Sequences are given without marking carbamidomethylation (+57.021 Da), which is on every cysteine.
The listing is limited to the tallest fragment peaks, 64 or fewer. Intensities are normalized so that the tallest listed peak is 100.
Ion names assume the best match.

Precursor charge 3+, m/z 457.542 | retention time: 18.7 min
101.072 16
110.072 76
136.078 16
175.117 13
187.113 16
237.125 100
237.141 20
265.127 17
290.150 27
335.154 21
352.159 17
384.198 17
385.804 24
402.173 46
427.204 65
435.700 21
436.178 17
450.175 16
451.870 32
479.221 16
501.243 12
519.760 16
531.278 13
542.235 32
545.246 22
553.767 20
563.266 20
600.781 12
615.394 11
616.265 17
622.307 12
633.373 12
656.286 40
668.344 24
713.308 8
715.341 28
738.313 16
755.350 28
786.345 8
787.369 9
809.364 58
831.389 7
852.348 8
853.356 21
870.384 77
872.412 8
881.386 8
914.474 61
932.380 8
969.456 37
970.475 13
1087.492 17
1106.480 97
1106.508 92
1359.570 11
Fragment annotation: y1+ +R (175.117) | y2+ +D (290.150) | y3+ +H (427.204) | y4+ +D (542.235) | y5+ +N (656.286) | y6+ +V (755.350) | y7+ +D (870.384) | y7++ (435.700) | y8+ +V (969.456) | y9+ +H (1106.508) | b3+ +TYH (402.173) | b4+ +V (501.243) | b5+ +D (616.265) | b6+ +V (715.341) | y6-NH3+ (738.313) | y7-H2O+ (852.348) | y7-NH3+ (853.356) | y9-NH3++ (545.246) | a2+ (237.125) | precursor-NH3+++ (451.870) | immonium H (110.072) | immonium Y (136.078)
Plausible peptides: {"TYHVDVNDHDR": "99%"}
Modified residues: none; Molecular formula: C57H83N19O21; Calculated mass: 1369.6011 Da; Share of listed intensity explained: 56%; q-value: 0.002; Protein: Semenogelin-2 (SEMG2, P0C7A5); Position in protein: 68-78; Protein's organism: Pongo pygmaeus

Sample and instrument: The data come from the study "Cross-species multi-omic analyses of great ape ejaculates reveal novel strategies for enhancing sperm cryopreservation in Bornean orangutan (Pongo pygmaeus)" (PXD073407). Organisms in this study: Pan troglodytes and Pongo pygmaeus. Experimental condition: material: sperm cells. Peptides were generated by digestion with trypsin. Spectra were acquired on Orbitrap Fusion.